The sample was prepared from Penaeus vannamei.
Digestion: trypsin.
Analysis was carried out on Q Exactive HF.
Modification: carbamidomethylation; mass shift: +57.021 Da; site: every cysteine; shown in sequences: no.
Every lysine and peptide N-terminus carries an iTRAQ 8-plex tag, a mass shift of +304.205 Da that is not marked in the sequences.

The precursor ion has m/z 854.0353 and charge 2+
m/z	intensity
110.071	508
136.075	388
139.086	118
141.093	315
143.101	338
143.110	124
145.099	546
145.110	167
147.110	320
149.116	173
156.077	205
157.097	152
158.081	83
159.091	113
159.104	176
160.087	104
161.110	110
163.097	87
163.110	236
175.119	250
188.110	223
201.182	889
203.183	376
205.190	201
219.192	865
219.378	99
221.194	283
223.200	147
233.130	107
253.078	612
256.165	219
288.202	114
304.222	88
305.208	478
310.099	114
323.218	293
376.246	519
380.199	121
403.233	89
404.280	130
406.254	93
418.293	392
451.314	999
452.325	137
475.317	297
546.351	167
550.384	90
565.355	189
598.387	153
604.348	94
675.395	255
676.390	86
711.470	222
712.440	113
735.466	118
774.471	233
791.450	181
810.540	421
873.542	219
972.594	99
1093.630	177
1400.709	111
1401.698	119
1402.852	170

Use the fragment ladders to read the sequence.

Since the precursor at m/z 854.0353 has charge 2+, its neutral mass is 1706.056 Da.

y series, read from the C-terminus, starting from water plus a proton (19.018):
y1 451.314: +432.296 = K(+304.21)
y2 550.384: +99.070 = V
y4 735.466: +185.082 = possibly A + N, or G + Q
Gap from the last y ion to MH+: 971.60 = an unread stretch

b ladder, starting at 1.007 for a proton, read from the N-terminus:
b1 376.246: +375.239 = A with the terminal +304.21
b2 475.317: +99.071 = V
b3 546.351: +71.034 = A
b4 675.395: +129.044 = E
b5 774.471: +99.076 = V
b6 873.542: +99.071 = V
b7 972.594: +99.052 = V

What the steps support is AVAEVVV[185.082 Da]VK; they leave the rest open.

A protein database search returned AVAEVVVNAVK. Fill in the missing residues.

Gap 185.082 -> NA (185.080)
Whole peptide: calculated 1706.055 Da, measured 1706.056.

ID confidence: 0.99
Marked peaks: 376.246 -> b1+; 451.314 -> y1+; 475.317 -> b2+; 546.351 -> b3+; 550.384 -> y2+; 675.395 -> b4+; 735.466 -> y4+; 774.471 -> b5+; 873.542 -> b6+; 972.594 -> b7+